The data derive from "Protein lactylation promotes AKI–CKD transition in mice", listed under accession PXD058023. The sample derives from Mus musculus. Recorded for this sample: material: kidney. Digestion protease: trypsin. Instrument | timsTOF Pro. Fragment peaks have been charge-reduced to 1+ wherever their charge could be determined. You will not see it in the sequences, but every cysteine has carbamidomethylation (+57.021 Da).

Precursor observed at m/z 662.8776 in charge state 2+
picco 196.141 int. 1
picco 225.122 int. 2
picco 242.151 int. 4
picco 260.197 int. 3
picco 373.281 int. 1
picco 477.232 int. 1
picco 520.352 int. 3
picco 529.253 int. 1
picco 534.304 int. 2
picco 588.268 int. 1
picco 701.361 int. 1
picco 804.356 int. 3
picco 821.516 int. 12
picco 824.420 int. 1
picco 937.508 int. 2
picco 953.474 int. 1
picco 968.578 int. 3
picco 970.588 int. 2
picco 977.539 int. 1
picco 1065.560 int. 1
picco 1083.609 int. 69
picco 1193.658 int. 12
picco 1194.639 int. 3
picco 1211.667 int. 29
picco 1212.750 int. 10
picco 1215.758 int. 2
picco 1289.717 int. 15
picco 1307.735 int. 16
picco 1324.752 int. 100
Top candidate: LQDFK[+86.0368]SFLLK - probable, 90%
Molecular formula: C64H101N13O17
Calculated monoisotopic mass: 1323.7438 Da
Explained intensity: 80%
Protein match: Serine hydroxymethyltransferase, mitochondrial (Shmt2, Q9CZN7)
Species: Mus musculus
Precursor neutral mass: 1323.741 Da
Peak assignments: 1324.752 precursor; 1083.609 y8; 1211.667 y9; 1193.658 y9-H2O; 821.516 y6; 242.151 b2; 520.352 y4; 968.578 y7; 1194.639 y9-NH3; 260.197 y2; 225.122 b2-NH3; 477.232 internal-DFK[+86.0368]; 373.281 y3; 1065.560 b8